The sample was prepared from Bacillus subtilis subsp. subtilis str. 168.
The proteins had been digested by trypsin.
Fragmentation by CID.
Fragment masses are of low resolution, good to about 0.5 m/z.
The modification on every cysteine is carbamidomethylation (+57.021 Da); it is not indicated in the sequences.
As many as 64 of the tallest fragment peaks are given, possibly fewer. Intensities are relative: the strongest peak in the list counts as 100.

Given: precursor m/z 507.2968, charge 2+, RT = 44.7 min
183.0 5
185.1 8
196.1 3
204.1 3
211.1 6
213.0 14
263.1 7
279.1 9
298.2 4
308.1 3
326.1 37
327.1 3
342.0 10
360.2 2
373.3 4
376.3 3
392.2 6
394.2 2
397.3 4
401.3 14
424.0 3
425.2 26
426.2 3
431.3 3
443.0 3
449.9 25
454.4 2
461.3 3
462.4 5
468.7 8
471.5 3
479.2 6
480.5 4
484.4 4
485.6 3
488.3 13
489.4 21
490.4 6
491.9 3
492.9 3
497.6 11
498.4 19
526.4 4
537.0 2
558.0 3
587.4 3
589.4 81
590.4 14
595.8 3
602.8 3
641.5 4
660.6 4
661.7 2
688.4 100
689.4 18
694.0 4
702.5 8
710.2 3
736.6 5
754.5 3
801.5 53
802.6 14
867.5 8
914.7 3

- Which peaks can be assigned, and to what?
  373.3 y3 +ILK
488.3 y4 +D
589.4 y5 +T
688.4 y6 +V
801.5 y7 +I
401.3 y7++
449.9 y8++ +P
213.0 b2 +DP
326.1 b3 +I
425.2 b4 +V
526.4 b5 +T
754.5 b7 +DI
867.5 b8 +L
308.1 b3-H2O
185.1 a2
298.2 a3
498.4 parent-H2O++
426.2 b4 13C
590.4 y5 13C
689.4 y6 13C
802.6 y7 13C

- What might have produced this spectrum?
  DPIVTDILK
Probability correct: 99%
Could also be: n/a

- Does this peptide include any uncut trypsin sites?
  No, none.

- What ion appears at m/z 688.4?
  The ion y6 accounts for m/z 688.4: the last 6 residues (VTDILK), charge 1+.